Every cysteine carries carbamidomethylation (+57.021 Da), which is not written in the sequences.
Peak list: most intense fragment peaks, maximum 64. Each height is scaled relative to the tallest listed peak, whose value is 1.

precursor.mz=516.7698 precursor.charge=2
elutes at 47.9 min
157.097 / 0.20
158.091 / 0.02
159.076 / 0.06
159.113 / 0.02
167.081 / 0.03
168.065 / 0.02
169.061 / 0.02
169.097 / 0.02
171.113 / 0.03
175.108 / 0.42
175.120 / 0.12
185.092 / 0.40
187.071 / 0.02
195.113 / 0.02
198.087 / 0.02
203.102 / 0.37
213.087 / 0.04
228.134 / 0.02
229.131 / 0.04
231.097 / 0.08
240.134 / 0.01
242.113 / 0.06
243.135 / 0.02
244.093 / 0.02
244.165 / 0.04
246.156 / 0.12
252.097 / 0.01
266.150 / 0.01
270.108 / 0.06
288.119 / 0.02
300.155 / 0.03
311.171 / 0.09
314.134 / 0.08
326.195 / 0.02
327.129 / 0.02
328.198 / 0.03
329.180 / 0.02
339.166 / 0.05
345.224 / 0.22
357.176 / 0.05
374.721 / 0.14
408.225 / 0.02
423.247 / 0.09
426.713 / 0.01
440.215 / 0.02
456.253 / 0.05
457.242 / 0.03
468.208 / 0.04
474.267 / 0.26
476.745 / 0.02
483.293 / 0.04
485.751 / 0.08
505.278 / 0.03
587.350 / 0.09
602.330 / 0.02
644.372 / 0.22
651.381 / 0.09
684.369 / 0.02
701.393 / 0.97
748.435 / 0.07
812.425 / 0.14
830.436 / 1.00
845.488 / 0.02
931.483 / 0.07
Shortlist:
1. TTEGGLEVAR - very strong
Chemical formula: C42H73N13O17
Matched intensity: 79%
Bond coverage: 9 of 9
Residues whose order the peaks leave open: none
Peak labels: 175.120 is y1, 246.156 is y2, 345.224 is y3, 474.267 is y4, 587.350 is y5, 644.372 is y6, 701.393 is y7, 830.436 is y8, 931.483 is y9, 203.102 is b2, 158.091 is y1-NH3, 229.131 is y2-NH3, 328.198 is y3-NH3, 456.253 is y4-H2O, 457.242 is y4-NH3, 684.369 is y7-NH3, 812.425 is y8-H2O, 185.092 is b2-H2O, 314.134 is b3-H2O, 175.108 is a2, 159.076 is internal EG-CO, 169.061 is internal EG-H2O, 171.113 is internal GL, 187.071 is internal EG, 213.087 is internal TE-H2O, 228.134 is internal GGL, 231.097 is internal TE, 243.135 is internal LE, 244.093 is internal EGG, 270.108 is internal TEG-H2O, 288.119 is internal TEG, 300.155 is internal GLE, 357.176 is internal EGGL

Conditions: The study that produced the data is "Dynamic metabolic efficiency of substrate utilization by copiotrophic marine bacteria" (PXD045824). Species listed for the study: Alteromonas macleodii and Ruegeria pomeroyi DSS-3. Protease for the digest: trypsin. Acquisition instrument: Orbitrap Fusion.